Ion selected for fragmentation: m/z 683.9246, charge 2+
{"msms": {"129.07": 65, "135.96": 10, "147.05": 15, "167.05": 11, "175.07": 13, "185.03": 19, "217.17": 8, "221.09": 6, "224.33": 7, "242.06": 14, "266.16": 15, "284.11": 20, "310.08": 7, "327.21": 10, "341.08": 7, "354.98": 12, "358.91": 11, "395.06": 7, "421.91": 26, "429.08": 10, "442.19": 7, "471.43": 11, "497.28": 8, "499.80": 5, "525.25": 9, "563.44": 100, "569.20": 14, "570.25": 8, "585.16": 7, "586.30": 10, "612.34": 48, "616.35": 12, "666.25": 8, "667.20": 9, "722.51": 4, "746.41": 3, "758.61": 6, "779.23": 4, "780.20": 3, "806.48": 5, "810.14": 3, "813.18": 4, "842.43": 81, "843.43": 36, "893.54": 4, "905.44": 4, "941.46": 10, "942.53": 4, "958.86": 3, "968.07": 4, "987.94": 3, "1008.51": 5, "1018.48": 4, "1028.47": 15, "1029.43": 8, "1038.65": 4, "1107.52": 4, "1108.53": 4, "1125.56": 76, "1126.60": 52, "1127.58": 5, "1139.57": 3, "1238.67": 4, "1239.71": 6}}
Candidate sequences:
  KLPSVPESLLKR	99%
Modifications: none | Error: +0.2 ppm | Share of listed intensity explained: 53% | Cleavages seen: 7 of 11 | Measured neutral mass: 1365.835 Da | Order not shown by the fragments: P6-E7, S8-K11
Peak annotations: 175.07 is y1, 242.06 is b2, 421.91 is y7^2, 471.43 is y8^2, 497.28 is a5, 525.25 is b5, 563.44 is y10^2, 616.35 is y5, 842.43 is y7, 843.43 is y7+i, 941.46 is y8, 942.53 is y8+i, 1028.47 is y9, 1029.43 is y9+i, 1107.52 is y10-H2O, 1108.53 is y10-NH3, 1125.56 is y10, 1126.60 is y10+i, 1238.67 is y11

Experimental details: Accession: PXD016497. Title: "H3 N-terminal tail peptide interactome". In terms of species, the sample is from Xenopus laevis. Sample conditions: material: egg extract; extract: biotinylated H3.3 N-terminal tail peptide pull-down, streptavidin beads. Proteins were proteolysed with trypsin. The instrument was Orbitrap Fusion, and the fragmentation method was HCD. Fragments were measured at unit resolution, so match them within 0.5 m/z.